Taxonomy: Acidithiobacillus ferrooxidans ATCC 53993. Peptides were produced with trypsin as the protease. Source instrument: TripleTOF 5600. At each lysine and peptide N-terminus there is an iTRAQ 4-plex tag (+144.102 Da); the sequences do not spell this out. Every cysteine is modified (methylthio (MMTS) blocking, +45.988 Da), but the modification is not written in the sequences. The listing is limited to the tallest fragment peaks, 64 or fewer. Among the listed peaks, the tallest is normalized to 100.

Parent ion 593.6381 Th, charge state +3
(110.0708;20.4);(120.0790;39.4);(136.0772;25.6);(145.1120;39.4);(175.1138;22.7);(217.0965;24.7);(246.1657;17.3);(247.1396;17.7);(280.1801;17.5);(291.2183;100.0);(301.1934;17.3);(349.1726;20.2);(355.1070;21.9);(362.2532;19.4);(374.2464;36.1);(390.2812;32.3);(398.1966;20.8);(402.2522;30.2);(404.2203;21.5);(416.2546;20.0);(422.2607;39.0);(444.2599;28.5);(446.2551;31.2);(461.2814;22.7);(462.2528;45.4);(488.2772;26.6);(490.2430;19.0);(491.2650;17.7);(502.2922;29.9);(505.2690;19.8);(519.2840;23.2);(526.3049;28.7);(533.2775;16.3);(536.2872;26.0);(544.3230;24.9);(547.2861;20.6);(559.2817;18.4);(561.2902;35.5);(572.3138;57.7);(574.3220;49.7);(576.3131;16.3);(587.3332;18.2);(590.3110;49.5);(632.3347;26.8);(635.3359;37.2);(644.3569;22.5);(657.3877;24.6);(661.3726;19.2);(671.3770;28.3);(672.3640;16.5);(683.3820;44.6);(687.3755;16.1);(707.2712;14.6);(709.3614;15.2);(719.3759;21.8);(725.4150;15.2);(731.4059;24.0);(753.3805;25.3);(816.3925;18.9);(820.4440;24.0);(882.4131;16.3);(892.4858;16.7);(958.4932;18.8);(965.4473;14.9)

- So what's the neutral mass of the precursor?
  The neutral mass is 1777.892 Da, from (m/z − 1.00728) × 3.

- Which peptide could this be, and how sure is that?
  M[Oxidation]GIQYETLFNMK
Confidence: 99%

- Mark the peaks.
  291.2183 y1, 572.3138 b4-H2O, 590.3110 b4, 462.2528 b3, 683.3820 y4, 120.0790 imm F, 145.1120 intact tag, 422.2607 y2, 136.0772 imm Y, 753.3805 b5, 519.2840 y3-NH3, 349.1726 b2, 505.2690 y7-NH3++, 882.4131 b6, 965.4473 b7-H2O

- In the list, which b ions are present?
  b2, b3, b4, b5 and b6.